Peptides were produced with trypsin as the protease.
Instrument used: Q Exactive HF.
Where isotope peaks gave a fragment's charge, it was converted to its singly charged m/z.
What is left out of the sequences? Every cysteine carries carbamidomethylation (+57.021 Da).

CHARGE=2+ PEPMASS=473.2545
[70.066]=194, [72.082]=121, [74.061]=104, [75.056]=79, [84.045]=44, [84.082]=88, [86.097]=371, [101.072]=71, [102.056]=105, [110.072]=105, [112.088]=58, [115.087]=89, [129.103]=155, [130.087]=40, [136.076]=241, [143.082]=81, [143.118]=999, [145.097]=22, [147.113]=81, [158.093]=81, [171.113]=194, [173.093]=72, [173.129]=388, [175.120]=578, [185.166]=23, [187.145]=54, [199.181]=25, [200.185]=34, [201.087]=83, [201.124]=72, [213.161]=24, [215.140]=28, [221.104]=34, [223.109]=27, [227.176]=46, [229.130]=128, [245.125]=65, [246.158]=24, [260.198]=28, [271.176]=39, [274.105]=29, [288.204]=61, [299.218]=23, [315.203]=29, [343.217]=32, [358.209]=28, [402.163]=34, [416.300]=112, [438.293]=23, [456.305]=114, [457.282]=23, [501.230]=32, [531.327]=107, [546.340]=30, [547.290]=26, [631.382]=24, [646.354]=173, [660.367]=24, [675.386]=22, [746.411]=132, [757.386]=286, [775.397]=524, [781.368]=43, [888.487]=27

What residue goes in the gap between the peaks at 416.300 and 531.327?
The match is aspartate (D): gap 115.027, residue mass 115.027.

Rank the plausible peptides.
1. GIEDDKLR: 0.99

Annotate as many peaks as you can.
84.045 imm(E-18)
84.082 imm(K-17)
86.097 imm(L/I)
102.056 imm(E)
112.088 imm(R-17)
143.118 a2
158.093 y1-17
171.113 b2
175.120 y1
271.176 y2-17
288.204 y2
416.300 y3
531.327 y4
646.354 y5
757.386 y6-18
775.397 y6
888.487 y7